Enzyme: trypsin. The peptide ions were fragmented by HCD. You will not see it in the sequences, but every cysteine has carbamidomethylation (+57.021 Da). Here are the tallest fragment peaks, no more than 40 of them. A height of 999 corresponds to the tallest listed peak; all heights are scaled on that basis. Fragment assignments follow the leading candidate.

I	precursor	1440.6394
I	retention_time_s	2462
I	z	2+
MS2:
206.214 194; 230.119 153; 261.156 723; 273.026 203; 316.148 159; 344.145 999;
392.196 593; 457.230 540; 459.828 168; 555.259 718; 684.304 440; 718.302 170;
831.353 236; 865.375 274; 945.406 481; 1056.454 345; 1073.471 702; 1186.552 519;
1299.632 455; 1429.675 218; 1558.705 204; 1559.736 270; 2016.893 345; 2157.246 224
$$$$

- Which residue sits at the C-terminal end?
  K = lysine.

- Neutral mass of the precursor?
  2879.264 Da, found by subtracting 1.00728 from the m/z and multiplying the difference by 2.

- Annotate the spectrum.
  261.156 (y2) | 316.148 (a3) | 344.145 (b3) | 392.196 (y3) | 457.230 (b4) | 555.259 (y4) | 684.304 (y5) | 865.375 (b7) | 945.406 (y7) | 1056.454 (y8-NH3) | 1073.471 (y8) | 1186.552 (y9) | 1299.632 (y10)

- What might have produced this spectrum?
  DDILYNMNDNNMQLIQNFEYMNK [0.99]

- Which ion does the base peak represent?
  What appears at m/z 344.145 is b3, namely the first 3 residues (DDI), charge 1+.

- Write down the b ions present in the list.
  b3, b4 and b7.